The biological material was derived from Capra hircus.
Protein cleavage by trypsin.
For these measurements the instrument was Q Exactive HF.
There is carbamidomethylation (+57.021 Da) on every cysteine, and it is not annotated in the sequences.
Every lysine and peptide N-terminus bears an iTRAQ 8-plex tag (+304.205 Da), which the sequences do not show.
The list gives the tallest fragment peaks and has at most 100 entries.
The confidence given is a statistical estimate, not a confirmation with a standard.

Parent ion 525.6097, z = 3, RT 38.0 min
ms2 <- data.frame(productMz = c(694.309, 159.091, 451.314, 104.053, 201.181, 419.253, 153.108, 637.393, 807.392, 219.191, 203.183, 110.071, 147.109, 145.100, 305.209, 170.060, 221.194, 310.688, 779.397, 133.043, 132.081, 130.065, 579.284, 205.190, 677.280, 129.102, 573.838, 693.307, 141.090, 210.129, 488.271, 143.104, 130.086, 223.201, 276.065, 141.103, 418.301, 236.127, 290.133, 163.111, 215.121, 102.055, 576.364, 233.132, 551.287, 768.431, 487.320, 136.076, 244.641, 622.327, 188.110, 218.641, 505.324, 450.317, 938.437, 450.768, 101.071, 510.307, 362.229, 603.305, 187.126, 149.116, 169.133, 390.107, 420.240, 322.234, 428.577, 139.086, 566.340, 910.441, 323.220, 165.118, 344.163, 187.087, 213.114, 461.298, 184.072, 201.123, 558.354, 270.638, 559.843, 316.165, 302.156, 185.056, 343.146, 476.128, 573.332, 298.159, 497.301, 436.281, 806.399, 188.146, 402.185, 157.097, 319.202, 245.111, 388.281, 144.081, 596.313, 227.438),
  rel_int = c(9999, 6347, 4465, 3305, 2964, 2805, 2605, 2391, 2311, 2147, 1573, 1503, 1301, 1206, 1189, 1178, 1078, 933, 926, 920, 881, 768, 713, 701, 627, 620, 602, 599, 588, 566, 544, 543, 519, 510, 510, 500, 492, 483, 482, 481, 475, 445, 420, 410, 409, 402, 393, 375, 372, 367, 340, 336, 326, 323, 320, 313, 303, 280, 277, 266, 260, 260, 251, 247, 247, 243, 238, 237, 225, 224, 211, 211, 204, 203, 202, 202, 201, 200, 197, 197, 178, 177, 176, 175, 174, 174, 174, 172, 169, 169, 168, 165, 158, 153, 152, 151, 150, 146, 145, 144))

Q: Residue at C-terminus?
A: Residue: lysine (K).

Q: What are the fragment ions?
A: y1 (451.314), y2 (637.393), y2 2+ (319.202), y3 (768.431), b1 (419.253), b2 (579.284), b3 (694.309), b4 (807.392), b5 (938.437), y2-NH3 2+ (310.688), b3-NH3 (677.280), a2 (551.287), a4 (779.397), a5 (910.441), int. CD (276.065), immonium M (104.053), immonium C(cam) (133.043), immonium W (159.091), whole tag (305.209)

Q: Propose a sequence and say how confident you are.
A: NCDLMWK (very high, 98%)